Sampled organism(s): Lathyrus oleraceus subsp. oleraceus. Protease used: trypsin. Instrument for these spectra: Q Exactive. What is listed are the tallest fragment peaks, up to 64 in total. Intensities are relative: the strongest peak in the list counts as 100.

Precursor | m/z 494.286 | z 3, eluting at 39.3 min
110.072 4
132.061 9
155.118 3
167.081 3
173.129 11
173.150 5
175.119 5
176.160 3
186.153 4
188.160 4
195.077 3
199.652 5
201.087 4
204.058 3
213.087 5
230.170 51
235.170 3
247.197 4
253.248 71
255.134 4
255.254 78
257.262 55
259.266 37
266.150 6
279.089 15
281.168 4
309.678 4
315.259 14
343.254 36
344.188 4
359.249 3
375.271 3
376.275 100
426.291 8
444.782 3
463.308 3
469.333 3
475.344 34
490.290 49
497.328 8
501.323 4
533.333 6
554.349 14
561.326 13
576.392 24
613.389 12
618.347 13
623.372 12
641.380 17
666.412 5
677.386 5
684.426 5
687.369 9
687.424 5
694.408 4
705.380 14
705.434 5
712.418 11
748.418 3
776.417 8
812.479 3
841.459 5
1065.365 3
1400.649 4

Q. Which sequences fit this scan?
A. (tmt)-LM(ox)AGSAETVK(tmt)
Posterior probability: 99%

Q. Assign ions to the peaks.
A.
* 230.170 = tag ion
* 315.259 = a1
* 343.254 = b1
* 359.249 = y1-NH3
* 376.275 = y1
* 426.291 = b2-CH4SO
* 475.344 = y2
* 490.290 = b2
* 497.328 = b3-CH4SO
* 533.333 = a3
* 554.349 = b4-CH4SO
* 561.326 = b3
* 576.392 = y3
* 618.347 = b4
* 641.380 = b5-CH4SO
* 677.386 = a5
* 687.369 = b5-H2O
* 687.424 = y4-H2O
* 705.380 = b5
* 705.434 = y4
* 712.418 = b6-CH4SO
* 748.418 = a6
* 776.417 = b6
* 841.459 = b7-CH4SO

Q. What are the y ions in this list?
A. y1, y2, y3 and y4.

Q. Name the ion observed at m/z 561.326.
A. The ion observed at m/z 561.326 is b3. It represents the first 3 residues (LMA), charge 1+.

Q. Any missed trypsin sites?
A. Zero missed sites.